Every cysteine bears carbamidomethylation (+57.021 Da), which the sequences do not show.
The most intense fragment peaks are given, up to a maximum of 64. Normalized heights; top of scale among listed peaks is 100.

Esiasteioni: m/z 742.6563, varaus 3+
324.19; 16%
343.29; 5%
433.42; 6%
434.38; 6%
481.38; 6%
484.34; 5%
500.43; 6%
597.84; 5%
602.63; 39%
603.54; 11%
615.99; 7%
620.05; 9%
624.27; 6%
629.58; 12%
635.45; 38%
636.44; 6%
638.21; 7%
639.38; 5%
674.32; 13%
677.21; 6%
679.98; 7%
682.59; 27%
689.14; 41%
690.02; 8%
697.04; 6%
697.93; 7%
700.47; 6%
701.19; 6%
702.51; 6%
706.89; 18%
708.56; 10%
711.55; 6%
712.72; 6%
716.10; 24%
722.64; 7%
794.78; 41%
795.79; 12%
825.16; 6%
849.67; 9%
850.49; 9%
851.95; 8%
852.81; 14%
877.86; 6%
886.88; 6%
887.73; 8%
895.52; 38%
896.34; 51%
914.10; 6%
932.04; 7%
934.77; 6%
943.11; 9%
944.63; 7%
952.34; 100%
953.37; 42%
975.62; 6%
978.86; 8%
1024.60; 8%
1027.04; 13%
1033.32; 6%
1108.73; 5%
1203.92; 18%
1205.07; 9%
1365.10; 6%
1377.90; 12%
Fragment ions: [(324.19, "b2"), (602.63, "y10²⁺"), (635.45, "y16³⁺"), (682.59, "y11²⁺"), (794.78, "y13²⁺"), (849.67, "y6"), (895.52, "y15²⁺"), (943.11, "y16-H2O²⁺"), (952.34, "y16²⁺"), (978.86, "y7"), (1203.92, "y10"), (1205.07, "y10+i"), (1377.90, "b12")]
Sequence: YCLSDHSCPGAEKCCLLR
Confidence: fairly high
Runners-up: none found
Theoretical neutral mass: 2224.9486 Da; Share of listed intensity explained: 42%; Backbone bonds with an ion: 7 of 17; Source protein: WAP four-disulfide core domain 2 (WFDC2, A0A8V0YTD7); Residues: 76-93; Precursor neutral mass: 2224.947 Da; Residues the ladder does not order: Y1-C2, S4-D5, H6-S7, P9-A11, K13-R18

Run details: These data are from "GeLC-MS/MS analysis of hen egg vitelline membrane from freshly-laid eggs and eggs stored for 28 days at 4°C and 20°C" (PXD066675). The sample is from Gallus gallus. Cleavage enzyme: trypsin. MS/MS acquired on LTQ Orbitrap Velos. MS2 resolution: low (0.5 m/z tolerance).